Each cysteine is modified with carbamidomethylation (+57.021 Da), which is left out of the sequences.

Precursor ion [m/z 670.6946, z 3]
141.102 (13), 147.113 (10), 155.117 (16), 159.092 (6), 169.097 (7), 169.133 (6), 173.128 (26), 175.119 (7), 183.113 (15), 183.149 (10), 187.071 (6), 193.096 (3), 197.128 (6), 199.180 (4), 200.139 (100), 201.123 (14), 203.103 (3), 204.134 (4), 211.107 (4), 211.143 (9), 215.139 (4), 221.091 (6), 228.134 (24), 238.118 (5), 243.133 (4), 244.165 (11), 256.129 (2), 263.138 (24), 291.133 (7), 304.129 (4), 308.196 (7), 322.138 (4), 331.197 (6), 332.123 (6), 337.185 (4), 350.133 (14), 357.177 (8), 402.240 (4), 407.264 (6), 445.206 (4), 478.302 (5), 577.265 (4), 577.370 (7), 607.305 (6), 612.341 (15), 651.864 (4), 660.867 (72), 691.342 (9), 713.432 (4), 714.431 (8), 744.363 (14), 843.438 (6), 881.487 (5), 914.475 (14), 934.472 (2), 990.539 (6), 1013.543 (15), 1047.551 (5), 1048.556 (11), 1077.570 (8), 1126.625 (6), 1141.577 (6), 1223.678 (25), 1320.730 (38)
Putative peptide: NIEGYLPPIVAVHFESPK
Match confidence: almost certain
PTMs: none; Chemical formula: C95H144N22O26; Matched intensity: 65%; Cleavages seen: 14 of 17; Measured neutral mass: 2009.062 Da
Interpreted peaks: 147.113 y1+, 183.149 int LP-CO, 187.071 int EG, 193.096 int GY-CO, 200.139 a2+, 211.107 b2-NH3+, 211.143 int LP, 215.139 int IE-CO, 221.091 int GY, 228.134 b2+, 243.133 int IE, 244.165 y2+, 308.196 int LPP, 331.197 y3+, 332.123 int EGY-H2O, 350.133 int EGY, 357.177 b3+, 407.264 int PPIV, 478.302 int PPIVA, 577.265 b5+, 577.370 int PPIVAV, 607.305 y5+, 612.341 y11++, 651.864 y12-H2O++, 660.867 y12++, 744.363 y6+, 843.438 y7+, 914.475 y8+, 1013.543 y9+, 1126.625 y10+, 1223.678 y11+, 1320.730 y12+

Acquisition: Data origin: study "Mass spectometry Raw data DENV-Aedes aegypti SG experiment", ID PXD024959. The study's record names Aedes aegypti and Dengue virus. The peptides come from proteins digested with trypsin.